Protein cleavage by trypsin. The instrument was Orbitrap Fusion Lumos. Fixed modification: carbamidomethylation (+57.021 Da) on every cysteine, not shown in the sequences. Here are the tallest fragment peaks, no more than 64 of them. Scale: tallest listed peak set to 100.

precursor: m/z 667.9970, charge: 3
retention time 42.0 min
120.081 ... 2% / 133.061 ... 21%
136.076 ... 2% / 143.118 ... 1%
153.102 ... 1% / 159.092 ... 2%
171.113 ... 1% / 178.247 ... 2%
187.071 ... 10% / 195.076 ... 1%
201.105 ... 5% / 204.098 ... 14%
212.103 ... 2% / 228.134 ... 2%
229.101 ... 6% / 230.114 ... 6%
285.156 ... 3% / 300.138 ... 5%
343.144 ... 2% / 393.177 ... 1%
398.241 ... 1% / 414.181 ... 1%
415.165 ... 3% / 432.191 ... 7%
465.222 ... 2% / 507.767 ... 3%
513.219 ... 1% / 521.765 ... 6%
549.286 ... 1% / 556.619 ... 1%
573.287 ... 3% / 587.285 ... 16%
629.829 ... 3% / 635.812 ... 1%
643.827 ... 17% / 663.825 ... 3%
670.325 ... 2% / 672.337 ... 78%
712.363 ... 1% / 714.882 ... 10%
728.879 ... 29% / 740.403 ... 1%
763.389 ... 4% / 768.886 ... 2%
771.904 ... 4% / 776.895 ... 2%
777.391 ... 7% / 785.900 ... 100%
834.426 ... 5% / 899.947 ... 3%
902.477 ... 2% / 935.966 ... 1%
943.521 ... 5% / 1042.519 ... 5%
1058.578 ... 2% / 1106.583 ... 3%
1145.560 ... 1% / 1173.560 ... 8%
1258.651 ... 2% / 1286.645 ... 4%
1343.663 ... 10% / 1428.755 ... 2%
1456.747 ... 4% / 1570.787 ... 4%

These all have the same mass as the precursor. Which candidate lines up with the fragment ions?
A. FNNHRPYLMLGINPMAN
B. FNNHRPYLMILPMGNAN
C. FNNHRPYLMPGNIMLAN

FNNHRPYLMLGINPMAN, option A. Matched b and y ions stand at 19 for A, 11 for B and 10 for C.

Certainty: very strong
Assigned peaks:
120.081,immonium F
133.061,y1
136.076,immonium Y
143.118,int(LG-CO)
171.113,int(LG)
187.071,y2-NH3
201.105,int(PM-CO)
204.098,y2
212.103,int(NP)
228.134,int(IN)
229.101,int(PM)
285.156,int(GIN)
300.138,int(PMA)
343.144,int(NPM)
398.241,int(LGIN)
414.181,y4-H2O
415.165,y4-NH3
432.191,y4
465.222,b7++
513.219,b4
521.765,b8++
587.285,b9++
643.827,b10++
663.825,b11-NH3++
672.337,b11++
728.879,b12++
776.895,b13-H2O++
777.391,b13-NH3++
785.900,b13++
834.426,b14++
899.947,b15++
1042.519,b8
1145.560,a9
1173.560,b9
1258.651,a10
1286.645,b10
1343.663,b11
1428.755,a12
1456.747,b12
1570.787,b13